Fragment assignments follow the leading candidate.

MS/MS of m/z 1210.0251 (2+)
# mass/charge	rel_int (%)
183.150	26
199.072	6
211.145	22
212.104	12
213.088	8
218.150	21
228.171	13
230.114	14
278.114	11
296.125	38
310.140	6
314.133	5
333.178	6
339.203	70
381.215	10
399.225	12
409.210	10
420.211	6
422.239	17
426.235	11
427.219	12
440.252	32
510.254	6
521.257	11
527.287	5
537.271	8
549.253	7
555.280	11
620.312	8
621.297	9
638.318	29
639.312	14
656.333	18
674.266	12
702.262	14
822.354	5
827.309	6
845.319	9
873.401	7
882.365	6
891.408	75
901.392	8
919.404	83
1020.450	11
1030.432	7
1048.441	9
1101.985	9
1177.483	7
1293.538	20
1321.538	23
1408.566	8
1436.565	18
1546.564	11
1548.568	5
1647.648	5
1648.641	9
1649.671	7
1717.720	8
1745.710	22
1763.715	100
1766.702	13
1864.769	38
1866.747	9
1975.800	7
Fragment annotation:
  183.150 internal PL-CO
  199.072 b2-H2O
  211.145 internal PL
  212.104 internal QT-H2O
  218.150 y2
  230.114 internal QT
  296.125 b3-H2O
  314.133 b3
  333.178 y3
  339.203 internal PLQ
  399.225 a4
  409.210 b4-H2O
  420.211 y4
  426.235 internal SPLQ
  427.219 b4
  440.252 internal PLQT
  527.287 a5
  537.271 b5-H2O
  549.253 y5
  555.280 b5
  638.318 b6-H2O
  656.333 b6
  822.354 y8
  882.365 y17++
  901.392 y9-H2O
  919.404 y9
  1030.432 y10-H2O
  1048.441 y10
  1101.985 y21++
  1177.483 y11
  1321.538 y13
  1436.565 y14
  1548.568 y15-NH3
  1648.641 y16-H2O
  1745.710 y17-H2O
  1763.715 y17
  1864.769 y18
  1975.800 y19-NH3
Peptide call: ESPLQTPTEDGSEEPGSET[Formyl]SDAK
Conf.: 0.55
Next best: ESPLQTPTEDGSEEPGS[Formyl]ETSDAK (confidence 0.30)
The doubt is over which residue is modified.
Organism: Homo sapiens
Precursor neutral mass: 2418.036 Da

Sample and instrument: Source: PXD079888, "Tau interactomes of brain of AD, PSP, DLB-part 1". Species sampled: Homo sapiens. Recorded for this sample: material: postmortem brain; clinical group: dementia with Lewy bodies; treatment: pull-down with T18 anti-misfolded tau antibody. Digestion: trypsin. Instrument: Q Exactive (fragmentation by HCD).